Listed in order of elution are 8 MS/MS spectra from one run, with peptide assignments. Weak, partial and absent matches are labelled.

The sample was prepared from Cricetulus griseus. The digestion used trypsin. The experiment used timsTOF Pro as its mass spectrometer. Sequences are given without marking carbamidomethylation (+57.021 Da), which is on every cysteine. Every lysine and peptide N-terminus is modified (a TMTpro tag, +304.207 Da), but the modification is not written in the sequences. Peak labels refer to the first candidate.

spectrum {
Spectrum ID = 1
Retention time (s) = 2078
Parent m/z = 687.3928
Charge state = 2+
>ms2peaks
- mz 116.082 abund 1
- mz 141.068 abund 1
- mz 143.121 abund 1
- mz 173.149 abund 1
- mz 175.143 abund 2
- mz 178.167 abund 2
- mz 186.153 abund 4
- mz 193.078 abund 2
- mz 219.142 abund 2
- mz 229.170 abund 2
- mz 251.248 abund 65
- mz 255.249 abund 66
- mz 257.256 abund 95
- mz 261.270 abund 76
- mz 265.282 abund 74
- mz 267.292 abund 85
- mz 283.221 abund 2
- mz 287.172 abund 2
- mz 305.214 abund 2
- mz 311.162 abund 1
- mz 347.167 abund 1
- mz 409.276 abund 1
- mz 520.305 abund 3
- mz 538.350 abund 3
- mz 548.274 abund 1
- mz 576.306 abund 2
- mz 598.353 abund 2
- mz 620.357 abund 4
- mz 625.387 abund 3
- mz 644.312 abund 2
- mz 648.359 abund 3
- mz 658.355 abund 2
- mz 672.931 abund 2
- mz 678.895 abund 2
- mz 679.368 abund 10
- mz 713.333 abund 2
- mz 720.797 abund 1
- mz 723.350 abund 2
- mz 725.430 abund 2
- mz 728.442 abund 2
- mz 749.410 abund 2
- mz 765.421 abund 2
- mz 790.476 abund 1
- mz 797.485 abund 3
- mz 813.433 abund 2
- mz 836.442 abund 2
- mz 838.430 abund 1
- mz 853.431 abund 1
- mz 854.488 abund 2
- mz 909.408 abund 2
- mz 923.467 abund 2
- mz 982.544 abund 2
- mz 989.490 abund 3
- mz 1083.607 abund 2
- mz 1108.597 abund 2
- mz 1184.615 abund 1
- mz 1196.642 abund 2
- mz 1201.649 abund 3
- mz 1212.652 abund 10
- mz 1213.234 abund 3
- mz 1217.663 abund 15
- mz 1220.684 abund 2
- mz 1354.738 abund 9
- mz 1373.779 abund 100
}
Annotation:
538.350	y2
625.387	y3
854.488	y6
982.544	y7
520.305	b2
648.359	b4
749.410	b5
836.442	b6
923.467	b7
1373.779	precursor
305.214	tag ion
Possible sequences: {"SQGATSSK": 0.75, "NTQTSSK": 0.15}
More than one sequence is compatible with the scan.

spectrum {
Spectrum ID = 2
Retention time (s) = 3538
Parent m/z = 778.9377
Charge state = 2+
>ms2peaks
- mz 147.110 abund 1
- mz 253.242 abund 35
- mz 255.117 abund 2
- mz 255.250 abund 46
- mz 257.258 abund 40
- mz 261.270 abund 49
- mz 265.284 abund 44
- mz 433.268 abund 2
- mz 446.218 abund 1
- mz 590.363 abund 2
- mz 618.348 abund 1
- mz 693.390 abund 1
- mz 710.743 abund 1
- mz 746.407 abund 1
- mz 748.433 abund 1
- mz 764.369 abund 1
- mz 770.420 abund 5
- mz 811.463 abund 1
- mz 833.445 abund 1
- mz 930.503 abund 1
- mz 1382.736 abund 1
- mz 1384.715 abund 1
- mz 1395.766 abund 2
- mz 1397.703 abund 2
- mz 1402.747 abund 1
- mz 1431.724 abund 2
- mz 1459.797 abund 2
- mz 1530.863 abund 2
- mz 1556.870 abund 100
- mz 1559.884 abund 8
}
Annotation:
811.463	y4
433.268	b1
618.348	b4
746.407	b5
833.445	b6
770.420	precursor-17^2
1556.870	precursor
Possible sequences: {"QGGAQSLCK": 0.90}

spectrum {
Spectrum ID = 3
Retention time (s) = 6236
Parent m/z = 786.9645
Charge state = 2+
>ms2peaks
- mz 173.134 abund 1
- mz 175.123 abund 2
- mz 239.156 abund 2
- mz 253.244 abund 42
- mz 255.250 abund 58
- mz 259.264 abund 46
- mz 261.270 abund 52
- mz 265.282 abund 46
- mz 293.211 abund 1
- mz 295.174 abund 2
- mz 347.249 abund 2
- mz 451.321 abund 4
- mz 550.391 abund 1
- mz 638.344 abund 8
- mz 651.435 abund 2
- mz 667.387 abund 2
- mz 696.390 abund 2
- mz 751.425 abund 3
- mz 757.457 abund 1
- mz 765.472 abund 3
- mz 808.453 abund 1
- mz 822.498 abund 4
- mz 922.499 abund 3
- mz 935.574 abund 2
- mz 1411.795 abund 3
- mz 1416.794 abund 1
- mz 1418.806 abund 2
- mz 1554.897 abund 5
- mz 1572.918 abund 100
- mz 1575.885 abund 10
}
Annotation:
451.321	y1
550.391	y2
651.435	y3
765.472	y4
822.498	y5
935.574	y6
638.344	b3
751.425	b4
808.453	b5
922.499	b6
1572.918	precursor
Possible sequences: {"FADIGNTVK": 0.90}

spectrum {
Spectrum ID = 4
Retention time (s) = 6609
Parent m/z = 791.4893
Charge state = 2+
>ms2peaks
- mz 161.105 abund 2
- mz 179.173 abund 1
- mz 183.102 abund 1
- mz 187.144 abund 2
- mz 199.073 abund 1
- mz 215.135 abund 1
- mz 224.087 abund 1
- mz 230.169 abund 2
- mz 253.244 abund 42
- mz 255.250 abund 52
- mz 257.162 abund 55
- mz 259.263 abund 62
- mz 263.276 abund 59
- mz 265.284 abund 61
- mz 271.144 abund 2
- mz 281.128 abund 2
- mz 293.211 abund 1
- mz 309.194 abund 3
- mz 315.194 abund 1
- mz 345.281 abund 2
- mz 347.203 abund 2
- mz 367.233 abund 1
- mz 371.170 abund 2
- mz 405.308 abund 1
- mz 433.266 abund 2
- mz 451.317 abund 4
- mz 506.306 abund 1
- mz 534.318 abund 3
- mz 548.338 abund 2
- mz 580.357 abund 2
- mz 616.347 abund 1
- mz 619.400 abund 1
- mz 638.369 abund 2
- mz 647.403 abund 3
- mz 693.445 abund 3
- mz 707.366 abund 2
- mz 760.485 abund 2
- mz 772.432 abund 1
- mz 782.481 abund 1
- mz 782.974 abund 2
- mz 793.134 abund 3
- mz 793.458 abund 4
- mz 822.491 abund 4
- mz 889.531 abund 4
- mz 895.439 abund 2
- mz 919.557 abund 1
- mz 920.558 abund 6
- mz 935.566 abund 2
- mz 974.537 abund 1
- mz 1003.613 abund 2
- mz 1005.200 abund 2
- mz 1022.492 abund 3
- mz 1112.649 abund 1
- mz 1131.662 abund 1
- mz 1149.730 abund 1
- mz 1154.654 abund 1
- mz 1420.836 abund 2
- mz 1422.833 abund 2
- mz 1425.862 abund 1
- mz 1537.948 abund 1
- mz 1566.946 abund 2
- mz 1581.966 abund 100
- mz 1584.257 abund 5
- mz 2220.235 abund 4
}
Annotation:
451.317	y1
580.357	y2
693.445	y3
822.491	y4
935.566	y5
433.266	b1
534.318	b2
647.403	b3
760.485	b4
889.531	b5
1131.662	b7
619.400	a3
782.481	precursor-18^2
782.974	precursor-17^2
1581.966	precursor
Possible sequences: {"QTLLEIEK": 0.90}

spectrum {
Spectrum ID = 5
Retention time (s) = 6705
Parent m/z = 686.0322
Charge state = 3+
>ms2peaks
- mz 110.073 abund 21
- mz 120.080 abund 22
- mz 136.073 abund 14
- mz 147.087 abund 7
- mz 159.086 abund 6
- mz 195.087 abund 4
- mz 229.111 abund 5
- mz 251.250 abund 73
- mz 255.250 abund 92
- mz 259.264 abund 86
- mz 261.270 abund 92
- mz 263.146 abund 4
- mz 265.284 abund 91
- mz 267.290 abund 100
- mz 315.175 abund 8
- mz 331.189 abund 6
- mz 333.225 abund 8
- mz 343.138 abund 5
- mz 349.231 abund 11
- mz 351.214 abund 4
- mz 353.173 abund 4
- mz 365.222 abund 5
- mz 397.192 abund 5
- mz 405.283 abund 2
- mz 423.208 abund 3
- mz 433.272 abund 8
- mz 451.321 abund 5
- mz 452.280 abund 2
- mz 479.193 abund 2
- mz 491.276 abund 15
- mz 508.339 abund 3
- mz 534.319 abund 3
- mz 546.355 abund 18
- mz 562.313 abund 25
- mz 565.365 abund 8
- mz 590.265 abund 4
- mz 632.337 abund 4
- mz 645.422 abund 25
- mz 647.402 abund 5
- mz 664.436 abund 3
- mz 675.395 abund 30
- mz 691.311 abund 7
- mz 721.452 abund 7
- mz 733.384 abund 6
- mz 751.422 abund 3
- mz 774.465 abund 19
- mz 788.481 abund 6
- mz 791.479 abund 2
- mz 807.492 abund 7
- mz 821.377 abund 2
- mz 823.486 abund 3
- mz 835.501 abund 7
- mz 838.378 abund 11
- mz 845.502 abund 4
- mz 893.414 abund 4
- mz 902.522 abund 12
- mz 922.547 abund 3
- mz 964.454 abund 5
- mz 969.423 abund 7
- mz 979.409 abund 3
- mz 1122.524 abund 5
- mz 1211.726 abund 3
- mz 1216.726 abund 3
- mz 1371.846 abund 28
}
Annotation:
632.337	y5
733.384	y6
893.414	y7
964.454	y8
1122.524	y10
565.365	b2
664.436	b3
721.452	b4
835.501	b5
120.080	immonium F
Possible sequences: {"IFVGNVSAACTSQELR": 0.90}

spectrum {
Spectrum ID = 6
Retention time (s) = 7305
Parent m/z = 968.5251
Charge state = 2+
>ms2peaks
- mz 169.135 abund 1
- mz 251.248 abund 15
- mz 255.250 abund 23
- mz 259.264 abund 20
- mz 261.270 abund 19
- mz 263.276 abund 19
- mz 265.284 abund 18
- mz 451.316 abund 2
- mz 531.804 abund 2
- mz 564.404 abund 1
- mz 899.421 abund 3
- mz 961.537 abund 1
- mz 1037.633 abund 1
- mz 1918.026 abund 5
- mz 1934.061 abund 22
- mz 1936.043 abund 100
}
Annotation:
451.316	y1
564.404	y2
1037.633	y6
899.421	b5
1936.043	precursor
Possible sequences: {"SMNFDNPVYLK": 0.90}

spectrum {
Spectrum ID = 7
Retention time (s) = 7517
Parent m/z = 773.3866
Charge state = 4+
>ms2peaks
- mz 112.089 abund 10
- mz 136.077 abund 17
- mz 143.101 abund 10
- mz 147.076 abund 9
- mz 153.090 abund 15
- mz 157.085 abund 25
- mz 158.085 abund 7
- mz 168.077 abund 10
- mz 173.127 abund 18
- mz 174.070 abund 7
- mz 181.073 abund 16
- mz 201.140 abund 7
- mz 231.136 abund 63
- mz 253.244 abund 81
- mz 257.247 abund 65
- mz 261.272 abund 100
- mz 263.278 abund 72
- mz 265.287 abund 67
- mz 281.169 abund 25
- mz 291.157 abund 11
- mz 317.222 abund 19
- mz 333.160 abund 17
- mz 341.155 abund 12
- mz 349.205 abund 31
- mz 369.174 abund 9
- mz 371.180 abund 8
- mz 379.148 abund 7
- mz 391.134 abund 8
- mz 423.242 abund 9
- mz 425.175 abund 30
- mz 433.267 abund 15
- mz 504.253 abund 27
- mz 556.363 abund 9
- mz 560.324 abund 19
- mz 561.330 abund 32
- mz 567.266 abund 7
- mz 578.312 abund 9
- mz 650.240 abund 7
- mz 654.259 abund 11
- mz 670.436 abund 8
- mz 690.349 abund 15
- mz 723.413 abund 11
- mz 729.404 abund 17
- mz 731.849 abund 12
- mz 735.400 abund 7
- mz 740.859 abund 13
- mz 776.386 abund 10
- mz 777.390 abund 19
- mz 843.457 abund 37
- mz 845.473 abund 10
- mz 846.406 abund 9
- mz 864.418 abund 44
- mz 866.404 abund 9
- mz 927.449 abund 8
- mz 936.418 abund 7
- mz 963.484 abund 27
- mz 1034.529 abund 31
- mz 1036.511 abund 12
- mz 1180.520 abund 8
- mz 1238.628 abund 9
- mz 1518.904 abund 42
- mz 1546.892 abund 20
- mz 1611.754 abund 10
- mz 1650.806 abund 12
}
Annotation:
504.253	y5
690.349	y7
777.390	y8
864.418	y9
963.484	y10
1034.529	y11
433.267	b1
561.330	b2
843.457	b5
846.406	y9-18
Possible sequences: {"QQPANPNPDETVASTMAAVSSSVGSGQR": 0.90}

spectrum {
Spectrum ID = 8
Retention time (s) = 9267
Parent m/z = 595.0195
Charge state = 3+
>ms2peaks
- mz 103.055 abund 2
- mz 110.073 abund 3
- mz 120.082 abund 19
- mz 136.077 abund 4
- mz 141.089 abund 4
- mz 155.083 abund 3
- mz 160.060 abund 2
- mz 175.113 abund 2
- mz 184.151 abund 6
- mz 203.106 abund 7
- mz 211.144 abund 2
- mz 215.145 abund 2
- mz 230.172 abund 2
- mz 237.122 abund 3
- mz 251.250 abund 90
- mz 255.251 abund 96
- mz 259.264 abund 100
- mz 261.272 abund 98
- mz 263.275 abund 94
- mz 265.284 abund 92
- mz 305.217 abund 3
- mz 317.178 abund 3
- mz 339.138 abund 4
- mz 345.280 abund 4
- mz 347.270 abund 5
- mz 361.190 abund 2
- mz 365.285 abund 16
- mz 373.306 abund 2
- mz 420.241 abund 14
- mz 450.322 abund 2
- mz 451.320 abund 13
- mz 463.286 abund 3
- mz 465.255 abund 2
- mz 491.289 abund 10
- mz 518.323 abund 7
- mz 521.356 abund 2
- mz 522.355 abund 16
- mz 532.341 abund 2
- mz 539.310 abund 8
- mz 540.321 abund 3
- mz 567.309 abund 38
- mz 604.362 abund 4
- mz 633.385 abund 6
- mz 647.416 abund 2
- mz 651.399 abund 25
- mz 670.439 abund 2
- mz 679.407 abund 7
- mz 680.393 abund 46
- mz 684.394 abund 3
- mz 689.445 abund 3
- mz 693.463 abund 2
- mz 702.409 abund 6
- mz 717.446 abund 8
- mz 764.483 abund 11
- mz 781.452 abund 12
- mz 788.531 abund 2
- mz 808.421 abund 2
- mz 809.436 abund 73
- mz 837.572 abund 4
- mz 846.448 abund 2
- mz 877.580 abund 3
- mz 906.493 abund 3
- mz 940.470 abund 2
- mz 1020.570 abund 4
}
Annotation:
451.320	y1
522.355	y2
651.399	y3
764.483	y4
420.241	b1
567.309	b2
680.393	b3
809.436	b4
906.493	b5
633.385	y3-18
539.310	a2
120.082	immonium F
Possible sequences: {"DFLEPLLEAK": 0.99}